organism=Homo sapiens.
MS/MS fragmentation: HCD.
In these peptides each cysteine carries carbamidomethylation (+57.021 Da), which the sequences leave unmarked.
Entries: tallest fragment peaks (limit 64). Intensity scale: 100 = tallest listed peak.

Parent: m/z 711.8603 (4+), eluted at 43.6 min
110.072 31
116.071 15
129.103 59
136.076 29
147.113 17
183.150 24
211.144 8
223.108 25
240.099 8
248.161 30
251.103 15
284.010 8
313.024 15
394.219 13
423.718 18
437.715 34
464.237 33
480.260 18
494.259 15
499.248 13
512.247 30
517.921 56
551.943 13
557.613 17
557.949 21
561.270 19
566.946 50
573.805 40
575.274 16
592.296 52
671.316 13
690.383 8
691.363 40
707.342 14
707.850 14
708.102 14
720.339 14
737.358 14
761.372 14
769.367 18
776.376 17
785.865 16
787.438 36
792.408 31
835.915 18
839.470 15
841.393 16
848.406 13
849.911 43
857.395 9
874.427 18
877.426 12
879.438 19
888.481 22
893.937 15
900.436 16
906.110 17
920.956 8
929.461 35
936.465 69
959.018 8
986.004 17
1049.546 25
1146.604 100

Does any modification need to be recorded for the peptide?
Negative.

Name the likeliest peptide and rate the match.
KSYLMNHLAGQNHGFPLGSTVQSETK (0.99)

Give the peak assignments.
imm(H) (110.072), y2-NH3 2+ (116.071), y1-H2O (129.103), imm(Y) (136.076), y1 (147.113), internal PL-CO (183.150), internal PL (211.144), internal SY-CO (223.108), y2 (248.161), internal SY (251.103), b7 2+ (437.715), y4 (464.237), b8 2+ (494.259), b14 3+ (517.921), b15 3+ (566.946), y11 2+ (573.805), y5-NH3 (575.274), y5 (592.296), y6 (691.363), b6-NH3 (720.339), b6 (737.358), b14 2+ (776.376), y7 (792.408), b15-NH3 2+ (841.393), b15 2+ (849.911), b7-NH3 (857.395), b7 (874.427), y8 (879.438), y17 2+ (893.937), y25 3+ (906.110), y18-NH3 2+ (920.956), y18 2+ (929.461), y9 (936.465), y19 2+ (986.004), y10 (1049.546), y11 (1146.604)

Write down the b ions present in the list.
b6, b7, b8, b14 and b15.

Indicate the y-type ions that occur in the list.
y1, y2, y4, y5, y6, y7, y8, y9, y10, y11, y17, y18, y19 and y25.

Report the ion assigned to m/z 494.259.
m/z 494.259 = b8 2+; the first 8 residues (KSYLMNHL), charge 2+.

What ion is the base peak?
The signal at m/z 1146.604 corresponds to y11, namely the last 11 residues (PLGSTVQSETK), charge 1+.